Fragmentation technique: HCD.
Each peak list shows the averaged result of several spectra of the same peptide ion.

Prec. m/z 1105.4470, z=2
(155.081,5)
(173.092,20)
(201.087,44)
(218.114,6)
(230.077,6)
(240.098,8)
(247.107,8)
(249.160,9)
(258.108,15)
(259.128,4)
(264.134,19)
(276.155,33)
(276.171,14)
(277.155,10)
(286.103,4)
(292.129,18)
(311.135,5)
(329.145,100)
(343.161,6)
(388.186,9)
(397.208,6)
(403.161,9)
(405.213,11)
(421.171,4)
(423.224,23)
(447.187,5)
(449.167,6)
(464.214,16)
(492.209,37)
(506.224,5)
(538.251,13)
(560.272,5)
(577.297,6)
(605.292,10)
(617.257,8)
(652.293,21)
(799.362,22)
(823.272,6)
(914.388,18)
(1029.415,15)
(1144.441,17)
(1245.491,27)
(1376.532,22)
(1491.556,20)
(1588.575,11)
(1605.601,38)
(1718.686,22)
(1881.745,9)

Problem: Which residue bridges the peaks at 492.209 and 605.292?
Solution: Gap: 113.083 | Match: leucine or isoleucine (L/I) | Residue mass: 113.084

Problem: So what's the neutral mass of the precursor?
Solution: The expression (m/z − 1.00728) × 2 evaluates to 2208.879 Da.

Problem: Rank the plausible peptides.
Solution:
#1 AEQYLNDMTDDDFNDFKE - 99%

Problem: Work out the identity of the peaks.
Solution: 329.145: b3; 201.087: b2; 1605.601: y13; 492.209: b4; 276.155: y2; 1245.491: y10; 423.224: y3; 1718.686: y14; 1376.532: y11; 799.362: y6; 652.293: y5; 173.092: a2; 1491.556: y12; 264.134: internal QY-28; 292.129: internal QY; 914.388: y7; 1144.441: y9; 464.214: a4; 1029.415: y8; 258.108: internal EQ; 276.171: internal FK; 538.251: y4; 405.213: y3-18; 1588.575: y13-17; 277.155: internal YL; 605.292: b5; 403.161: internal EQY-18; 1881.745: y15; 249.160: internal YL-28; 240.098: internal EQ-18; 343.161: internal LND; 577.297: a5; 230.077: internal ND; 311.135: b3-18; 506.224: internal YLND; 421.171: internal EQY; 259.128: y2-17

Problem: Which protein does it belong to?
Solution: Antitoxin YafN (yafN, Q47156), residues 80 to 97.

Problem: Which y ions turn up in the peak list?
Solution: y2, y3, y4, y5, y6, y7, y8, y9, y10, y11, y12, y13, y14 and y15.

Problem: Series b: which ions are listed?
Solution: b2, b3, b4 and b5.